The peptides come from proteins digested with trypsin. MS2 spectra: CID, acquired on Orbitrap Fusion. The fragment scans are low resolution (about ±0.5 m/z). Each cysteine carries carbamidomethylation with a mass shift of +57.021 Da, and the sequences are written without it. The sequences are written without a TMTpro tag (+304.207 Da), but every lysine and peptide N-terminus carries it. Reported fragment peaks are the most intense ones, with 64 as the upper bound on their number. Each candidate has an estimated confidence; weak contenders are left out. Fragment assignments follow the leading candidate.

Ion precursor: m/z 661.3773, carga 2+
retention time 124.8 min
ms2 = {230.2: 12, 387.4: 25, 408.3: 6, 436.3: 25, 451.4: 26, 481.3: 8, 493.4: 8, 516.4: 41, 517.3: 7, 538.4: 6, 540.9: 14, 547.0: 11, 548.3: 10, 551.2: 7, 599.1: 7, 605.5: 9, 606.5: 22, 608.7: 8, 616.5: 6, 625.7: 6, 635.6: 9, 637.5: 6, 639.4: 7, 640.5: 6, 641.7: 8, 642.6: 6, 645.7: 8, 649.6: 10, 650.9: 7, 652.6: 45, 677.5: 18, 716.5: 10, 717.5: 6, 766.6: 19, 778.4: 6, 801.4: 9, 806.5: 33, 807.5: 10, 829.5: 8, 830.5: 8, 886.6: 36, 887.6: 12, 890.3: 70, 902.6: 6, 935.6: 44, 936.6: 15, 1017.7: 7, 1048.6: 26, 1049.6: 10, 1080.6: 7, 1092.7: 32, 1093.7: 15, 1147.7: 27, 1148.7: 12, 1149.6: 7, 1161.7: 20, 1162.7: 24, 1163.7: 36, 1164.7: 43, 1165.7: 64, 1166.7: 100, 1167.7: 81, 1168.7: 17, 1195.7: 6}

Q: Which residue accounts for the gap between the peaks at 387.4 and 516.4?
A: It works out to 129.0, which fits glutamate (E) (residue mass 129.0).

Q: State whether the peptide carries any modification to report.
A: None.

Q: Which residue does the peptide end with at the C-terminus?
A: Arginine, i.e. R.

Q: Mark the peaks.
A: 387.4 (y3 +LVR), 516.4 (y4 +E), 716.5 (y6 +AE), 829.5 (y7 +L), 886.6 (y8 +G), 436.3 (b1 +M), 493.4 (b2 +G), 606.5 (b3 +L), 677.5 (b4 +A), 806.5 (b5 +E), 935.6 (b6 +E), 1048.6 (b7 +L), 1147.7 (b8 +V), 408.3 (a1), 652.6 (prec-18^2), 517.3 (y4 isotope), 807.5 (b5 isotope), 887.6 (y8 isotope), 936.6 (b6 isotope), 1049.6 (b7 isotope), 1148.7 (b8 isotope)

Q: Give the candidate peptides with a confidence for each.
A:
  MGLAEELVR (99%)

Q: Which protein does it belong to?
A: Pyruvate carboxylase, mitochondrial (PC, P11498), residues 724 to 732.

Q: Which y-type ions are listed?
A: y3, y4, y6, y7 and y8.

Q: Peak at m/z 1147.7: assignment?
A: That's b8 at m/z 1147.7, in other words the first 8 residues (MGLAEELV), charge 1+.

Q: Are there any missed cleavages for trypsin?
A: There are none.